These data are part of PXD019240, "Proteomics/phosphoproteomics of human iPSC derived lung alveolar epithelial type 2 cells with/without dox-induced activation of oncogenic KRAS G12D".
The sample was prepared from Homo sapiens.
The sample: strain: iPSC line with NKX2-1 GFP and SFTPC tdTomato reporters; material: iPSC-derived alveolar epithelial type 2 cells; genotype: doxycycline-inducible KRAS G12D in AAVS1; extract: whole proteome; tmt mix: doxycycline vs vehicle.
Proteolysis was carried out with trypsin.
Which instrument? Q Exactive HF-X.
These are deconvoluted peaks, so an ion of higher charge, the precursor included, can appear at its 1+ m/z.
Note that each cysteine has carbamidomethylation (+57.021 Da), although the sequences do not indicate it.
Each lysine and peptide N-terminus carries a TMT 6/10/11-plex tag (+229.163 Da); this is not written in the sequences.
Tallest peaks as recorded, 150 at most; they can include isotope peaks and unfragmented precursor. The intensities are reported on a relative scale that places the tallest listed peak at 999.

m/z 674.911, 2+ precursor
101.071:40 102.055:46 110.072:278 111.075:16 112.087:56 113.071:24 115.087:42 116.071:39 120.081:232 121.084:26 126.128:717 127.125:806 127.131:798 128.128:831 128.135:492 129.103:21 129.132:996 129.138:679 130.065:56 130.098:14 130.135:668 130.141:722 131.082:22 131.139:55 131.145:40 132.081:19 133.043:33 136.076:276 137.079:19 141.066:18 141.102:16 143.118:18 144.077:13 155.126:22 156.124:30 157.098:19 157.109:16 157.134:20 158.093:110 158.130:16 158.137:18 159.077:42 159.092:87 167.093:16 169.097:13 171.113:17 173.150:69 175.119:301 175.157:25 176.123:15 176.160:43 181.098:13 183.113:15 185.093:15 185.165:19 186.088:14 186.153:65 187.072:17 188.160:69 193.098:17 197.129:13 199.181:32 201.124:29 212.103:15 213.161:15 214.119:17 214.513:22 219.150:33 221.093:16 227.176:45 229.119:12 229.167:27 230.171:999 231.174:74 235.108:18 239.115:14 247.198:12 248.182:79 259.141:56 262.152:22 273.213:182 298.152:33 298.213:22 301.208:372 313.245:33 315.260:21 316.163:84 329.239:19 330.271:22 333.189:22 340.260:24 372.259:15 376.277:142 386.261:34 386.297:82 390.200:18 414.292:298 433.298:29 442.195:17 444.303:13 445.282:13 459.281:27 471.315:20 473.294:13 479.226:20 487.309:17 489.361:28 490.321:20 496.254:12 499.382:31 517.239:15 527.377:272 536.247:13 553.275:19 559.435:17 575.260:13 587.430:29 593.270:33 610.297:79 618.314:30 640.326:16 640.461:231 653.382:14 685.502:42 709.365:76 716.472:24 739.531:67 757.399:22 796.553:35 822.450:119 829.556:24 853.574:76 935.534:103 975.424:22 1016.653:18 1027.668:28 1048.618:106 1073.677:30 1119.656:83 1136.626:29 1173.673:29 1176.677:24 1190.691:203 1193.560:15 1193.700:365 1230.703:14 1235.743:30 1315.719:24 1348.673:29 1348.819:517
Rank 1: ALILVGGYGTR 99%
Molecular formula: C59[13C]4H106N15[15N]O16; Calculated mass: 1347.8077 Da; Bond coverage: 9 of 10; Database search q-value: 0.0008; Taxon: Homo sapiens; Observed mass: 1347.807 Da; Residues the ladder does not order: G9-T10
Peak annotations:
175.12 y1+
333.19 y3+
496.25 y4+
553.28 y5+
610.30 y6+
709.37 y7+
822.45 y8+
935.53 y9+
1048.62 y10+
301.21 b1+
414.29 b2+
527.38 b3+
640.46 b4+
739.53 b5+
796.55 b6+
853.57 b7+
157.11 y1-H2O+
158.09 y1-NH3+
259.14 y2-NH3+
316.16 y3-NH3+
479.23 y4-NH3+
536.25 y5-NH3+
593.27 y6-NH3+
273.21 a1+
386.30 a2+
499.38 a3+
1348.82 parent+
214.12 internal-VGG
340.26 internal-LIL
112.09 imm(R-NH3)
136.08 imm(Y)
230.17 whole tag
126.13 reporter ion
127.13 reporter ion
127.13 reporter ion
128.13 reporter ion
128.14 reporter ion
129.13 reporter ion
129.14 reporter ion
130.14 reporter ion
130.14 reporter ion
131.14 reporter ion
131.15 reporter ion
137.08 imm(Y) isotope
176.12 y1+ isotope
231.17 whole tag isotope